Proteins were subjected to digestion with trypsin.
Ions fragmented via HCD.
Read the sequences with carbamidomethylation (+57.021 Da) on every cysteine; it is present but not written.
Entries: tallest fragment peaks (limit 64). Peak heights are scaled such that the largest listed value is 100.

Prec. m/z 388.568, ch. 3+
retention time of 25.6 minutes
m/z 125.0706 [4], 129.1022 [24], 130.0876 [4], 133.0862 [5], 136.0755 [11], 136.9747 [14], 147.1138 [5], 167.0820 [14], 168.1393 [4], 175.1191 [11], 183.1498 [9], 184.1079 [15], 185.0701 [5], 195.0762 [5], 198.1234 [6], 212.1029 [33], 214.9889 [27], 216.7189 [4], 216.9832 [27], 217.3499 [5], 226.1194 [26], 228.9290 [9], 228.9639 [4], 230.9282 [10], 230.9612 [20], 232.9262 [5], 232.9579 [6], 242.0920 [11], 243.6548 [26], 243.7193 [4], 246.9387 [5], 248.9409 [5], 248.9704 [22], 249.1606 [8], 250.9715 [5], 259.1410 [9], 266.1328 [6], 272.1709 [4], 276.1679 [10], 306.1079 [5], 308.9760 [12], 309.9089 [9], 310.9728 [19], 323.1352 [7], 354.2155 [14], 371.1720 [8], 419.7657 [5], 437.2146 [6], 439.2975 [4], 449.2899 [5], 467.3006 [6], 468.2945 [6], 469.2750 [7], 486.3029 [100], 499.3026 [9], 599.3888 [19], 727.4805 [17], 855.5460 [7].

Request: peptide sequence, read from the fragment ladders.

The precursor has m/z 388.568 and charge 3+, which gives a neutral mass of 1162.682 Da.

The y ladder begins at 19.018 (water plus a proton) and is read from the C-terminus:
y1 175.1191: +156.1013 = R
y2 276.1679: +101.0488 = T
y4 486.3029: +210.1350 = a gap that could be L/I + P
y5 599.3888: +113.0859 = L/I
y6 727.4805: +128.0917 = K
y7 855.5460: +128.0655 = Q
Going from the last y ion to the whole peptide (MH+): 308.14 = a stretch of undetermined residues

Starting from a proton (1.007), the b series reads from the N-terminus:
b2 212.1029: +211.0956 = a gap that could be N + P
b4 437.2146: +225.1117 = a gap that could be P + Q

The complement of y 855.5460 lies 97.05 from b 212.1029: P

Putting the steps together: <211.0956>PQKL<210.1350>TR. This is not a full sequence. Any L could be I.

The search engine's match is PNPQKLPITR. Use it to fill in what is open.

The gap of 211.0956 is PN, calculated 211.096.
The gap of 210.1350 is PI, calculated 210.137.
Whole peptide: calculated 1162.682 Da, measured 1162.682.

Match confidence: 99%
Explained peaks: 175.1191: y1 | 276.1679: y2 | 486.3029: y4 | 243.6548: y4^2+ | 599.3888: y5 | 727.4805: y6 | 855.5460: y7 | 212.1029: b2 | 437.2146: b4 | 259.1410: y2-NH3 | 468.2945: y4-H2O | 469.2750: y4-NH3 | 419.7657: y7-NH3^2+ | 195.0762: b2-NH3 | 184.1079: a2 | 354.2155: int PQK | 467.3006: int PQKL